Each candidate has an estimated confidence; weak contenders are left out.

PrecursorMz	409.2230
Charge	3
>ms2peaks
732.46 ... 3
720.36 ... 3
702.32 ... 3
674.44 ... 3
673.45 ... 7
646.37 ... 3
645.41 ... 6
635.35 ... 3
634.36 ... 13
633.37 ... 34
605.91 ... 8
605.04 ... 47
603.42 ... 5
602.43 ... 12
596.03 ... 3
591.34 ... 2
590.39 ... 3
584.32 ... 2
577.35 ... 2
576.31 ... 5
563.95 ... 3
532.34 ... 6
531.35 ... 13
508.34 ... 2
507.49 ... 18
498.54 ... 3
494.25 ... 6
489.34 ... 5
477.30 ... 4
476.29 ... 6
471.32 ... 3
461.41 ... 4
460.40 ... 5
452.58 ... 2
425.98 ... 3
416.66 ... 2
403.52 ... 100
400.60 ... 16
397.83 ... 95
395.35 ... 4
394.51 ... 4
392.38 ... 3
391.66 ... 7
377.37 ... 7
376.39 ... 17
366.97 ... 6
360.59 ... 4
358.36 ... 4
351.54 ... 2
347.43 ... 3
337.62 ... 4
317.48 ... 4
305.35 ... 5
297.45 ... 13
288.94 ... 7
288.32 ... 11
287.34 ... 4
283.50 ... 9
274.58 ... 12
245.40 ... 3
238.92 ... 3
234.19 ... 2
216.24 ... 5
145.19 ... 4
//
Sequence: QEHVVGSLATGK 99%
Formula: C52H88N16O18 | Calculated monoisotopic mass: 1224.6463 Da | Share of listed intensity explained: 34% | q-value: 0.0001 | Residues the ladder does not order: Q1-V4, G6-S7, T10-K12
Peak annotations: y3+ at 305.35 | y4+ at 376.39 | y5+ at 489.34 | y7+ at 633.37 | y8+ at 732.46 | b4+ at 494.25 | b5++ at 297.45 | b11-H2O++ at 531.35 | parent-H2O+++ at 403.52 | y7+ 13C at 634.36

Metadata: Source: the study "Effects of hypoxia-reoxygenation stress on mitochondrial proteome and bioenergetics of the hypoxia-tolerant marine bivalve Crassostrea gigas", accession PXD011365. Organism of origin: Magallana gigas. The sample: material: gill mitochondria; extract: phosphoprotein-enriched mitochondrial proteins. The protein sample was treated with trypsin for digestion. MS2 resolution: low (0.5 m/z tolerance).